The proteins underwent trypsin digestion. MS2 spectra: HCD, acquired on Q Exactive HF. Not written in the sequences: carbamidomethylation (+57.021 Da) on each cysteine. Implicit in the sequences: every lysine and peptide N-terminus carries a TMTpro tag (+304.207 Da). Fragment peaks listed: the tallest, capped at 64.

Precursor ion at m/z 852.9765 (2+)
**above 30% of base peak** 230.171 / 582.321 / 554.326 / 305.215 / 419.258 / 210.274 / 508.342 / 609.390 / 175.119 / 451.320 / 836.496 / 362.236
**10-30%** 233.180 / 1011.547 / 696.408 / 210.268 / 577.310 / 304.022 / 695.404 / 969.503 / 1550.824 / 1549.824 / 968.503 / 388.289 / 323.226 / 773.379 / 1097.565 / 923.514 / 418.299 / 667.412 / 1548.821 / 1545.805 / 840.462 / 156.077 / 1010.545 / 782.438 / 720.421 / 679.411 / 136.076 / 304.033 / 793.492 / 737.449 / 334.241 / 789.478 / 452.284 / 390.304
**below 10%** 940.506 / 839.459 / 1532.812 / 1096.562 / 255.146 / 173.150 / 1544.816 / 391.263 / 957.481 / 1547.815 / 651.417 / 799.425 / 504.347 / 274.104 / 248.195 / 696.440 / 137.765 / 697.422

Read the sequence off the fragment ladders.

The precursor appears at m/z 852.9765 with charge 2+; its neutral mass is 1703.938 Da.

Reading the y ions from the C-terminus, with water plus a proton (19.018) as the start:
y1 451.320: +432.302 = K(+304.21)
y2 508.342: +57.022 = G
y3 609.390: +101.048 = T
y4 737.449: +128.059 = Q
y ion 923.514: +186.065 = a gap that fits W, or A + D, or E + G (order open)
y ion 1010.545: +87.031 = S
Going from the last y ion to the whole peptide (MH+): 694.40 = an unassigned stretch

b series from the N-terminal end, starting value H+ (1.007):
b1 362.236: +361.229 = G with the terminal +304.21
b2 419.258: +57.022 = G
b3 582.321: +163.063 = Y
b4 695.404: +113.083 = L/I
b5 782.438: +87.034 = S
b6 839.459: +57.021 = G
b7 968.503: +129.044 = E
b8 1096.562: +128.059 = Q
The whole peptide (MH+ - H2O) lies 590.37 above the last b ion, matching an unassigned stretch

The sequence assigned to this spectrum is GGYISGEQTGK, and its computed mass is 1703.934 Da. The mass differences alone cannot distinguish L from I.

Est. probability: 99%
Matched peaks: y1 (451.320); y2 (508.342); y3 (609.390); y4 (737.449); y6 (923.514); y7 (1010.545); b1 (362.236); b2 (419.258); b3 (582.321); b4 (695.404); b5 (782.438); b6 (839.459); b7 (968.503); b8 (1096.562); y4-NH3 (720.421); a1 (334.241); a2 (391.263); a3 (554.326); a4 (667.412); a7 (940.506); internal SGE (274.104); Y immonium (136.076); cleaved tag (305.215); b7+i (969.503)